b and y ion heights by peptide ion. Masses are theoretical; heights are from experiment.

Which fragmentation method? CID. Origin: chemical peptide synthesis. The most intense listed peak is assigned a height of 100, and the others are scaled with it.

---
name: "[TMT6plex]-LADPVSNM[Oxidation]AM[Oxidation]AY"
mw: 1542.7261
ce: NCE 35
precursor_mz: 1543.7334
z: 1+
ions:
  529.318: 100  # b3
  618.226: 2  # y5
  626.371: 4  # b4
  725.440: 38  # b5
  732.269: 2  # y6
  812.472: 14  # b6
  819.301: 4  # y7
  926.514: 23  # b7
  1015.422: 72  # y9
  1073.550: 21  # b8
  1130.449: 9  # y10
  1144.587: 28  # b9
  1201.486: 4  # y11
  1291.622: 27  # b10
  1362.660: 76  # b11

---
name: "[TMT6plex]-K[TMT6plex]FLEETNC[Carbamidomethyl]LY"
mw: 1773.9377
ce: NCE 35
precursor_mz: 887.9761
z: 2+
ions:
  455.196: 1  # y3
  553.337: 12  # b5(2+)
  587.428: 6  # b1
  603.860: 6  # b6(2+)
  660.882: 19  # b7(2+)
  670.286: 4  # y5
  734.497: 3  # b2
  740.897: 100  # b8(2+)
  797.439: 62  # b9(2+)
  799.329: 2  # y6
  847.581: 7  # b3
  976.623: 11  # b4
  1105.666: 11  # b5
  1188.524: 2  # y9
  1206.714: 7  # b6
  1320.756: 9  # b7
  1480.787: 1  # b8

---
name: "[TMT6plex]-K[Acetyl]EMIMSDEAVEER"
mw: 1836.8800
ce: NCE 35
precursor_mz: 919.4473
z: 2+
ions:
  304.162: 11  # y2
  400.276: 41  # b1
  424.193: 1  # y7(2+)
  433.204: 15  # y3
  529.318: 61  # b2
  532.273: 6  # y4
  533.229: 2  # y9(2+)
  553.775: 7  # b7(2+)
  589.772: 9  # y10(2+)
  603.310: 30  # y5
  618.296: 7  # b8(2+)
  655.292: 30  # y11(2+)
  660.359: 56  # b3
  703.349: 3  # b10(2+)
  719.813: 12  # y12(2+)
  732.352: 100  # y6
  767.870: 11  # b11(2+)
  773.443: 61  # b4
  832.391: 7  # b12(2+)
  847.379: 19  # y7
  904.483: 38  # b5
  934.411: 20  # y8
  991.515: 8  # b6
  1065.452: 36  # y9
  1106.542: 69  # b7
  1178.536: 21  # y10
  1235.585: 25  # b8
  1306.622: 12  # b9
  1309.576: 26  # y11
  1405.690: 11  # b10
  1438.619: 31  # y12
  1534.733: 17  # b11
  1663.776: 11  # b12

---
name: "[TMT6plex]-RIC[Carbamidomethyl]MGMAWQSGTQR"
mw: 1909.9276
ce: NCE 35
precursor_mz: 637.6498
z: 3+
ions:
  231.127: 5  # y4(2+)
  303.178: 5  # y2
  330.197: 7  # b3(2+)
  386.271: 10  # b1
  395.717: 2  # b4(2+)
  404.225: 5  # y3
  424.228: 29  # b5(2+)
  431.712: 7  # y7(2+)
  461.247: 29  # y4
  467.230: 5  # y8(2+)
  489.748: 49  # b6(2+)
  499.355: 7  # b2
  525.266: 90  # b7(2+)
  532.751: 5  # y9(2+)
  548.279: 100  # y5
  561.261: 15  # y10(2+)
  618.306: 73  # b8(2+)
  626.782: 34  # y11(2+)
  659.386: 39  # b3
  676.337: 78  # y6
  682.335: 88  # b9(2+)
  706.797: 5  # y12(2+)
  725.851: 27  # b10(2+)
  754.362: 17  # b11(2+)
  763.339: 7  # y13(2+)
  790.427: 12  # b4
  804.886: 20  # b12(2+)
  847.448: 17  # b5
  862.417: 51  # y7
  868.915: 32  # b13(2+)
  933.454: 32  # y8
  978.488: 15  # b6
  1049.526: 32  # b7
  1064.494: 7  # y9
  1121.516: 15  # y10
  1235.605: 10  # b8

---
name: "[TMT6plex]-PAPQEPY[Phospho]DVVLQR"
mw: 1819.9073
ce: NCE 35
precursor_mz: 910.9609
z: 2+
ions:
  303.178: 7  # y2
  327.223: 3  # b1
  398.260: 79  # b2
  416.262: 23  # y3
  486.731: 1  # y7(2+)
  495.313: 2  # b3
  515.330: 9  # y4
  599.779: 1  # y9(2+)
  614.398: 87  # y5
  623.371: 35  # b4
  663.808: 2  # y10(2+)
  712.334: 11  # y11(2+)
  729.425: 5  # y6
  747.853: 1  # y12(2+)
  752.414: 93  # b5
  849.467: 8  # b6
  972.455: 4  # y7
  1069.508: 88  # y8
  1092.496: 4  # b7
  1198.550: 2  # y9
  1207.523: 68  # b8
  1306.592: 16  # b9
  1326.609: 12  # y10
  1405.660: 35  # b10
  1423.662: 100  # y11
  1494.699: 6  # y12
  1518.744: 18  # b11
  1646.803: 18  # b12

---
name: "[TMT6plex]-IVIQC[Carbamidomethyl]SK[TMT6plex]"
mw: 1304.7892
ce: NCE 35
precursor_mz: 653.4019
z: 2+
ions:
  343.254: 68  # b1
  376.276: 30  # y1
  442.323: 74  # b2
  463.308: 23  # y2
  555.407: 49  # b3
  623.338: 60  # y3
  683.465: 27  # b4
  751.397: 70  # y4
  843.496: 11  # b5
  864.481: 79  # y5
  930.528: 10  # b6
  963.549: 100  # y6

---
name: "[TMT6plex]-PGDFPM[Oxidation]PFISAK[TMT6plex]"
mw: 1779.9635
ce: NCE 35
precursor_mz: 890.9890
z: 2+
ions:
  376.276: 11  # y1
  499.271: 100  # b3
  534.345: 11  # y3
  646.340: 16  # b4
  1135.638: 11  # y8
  1282.707: 47  # y9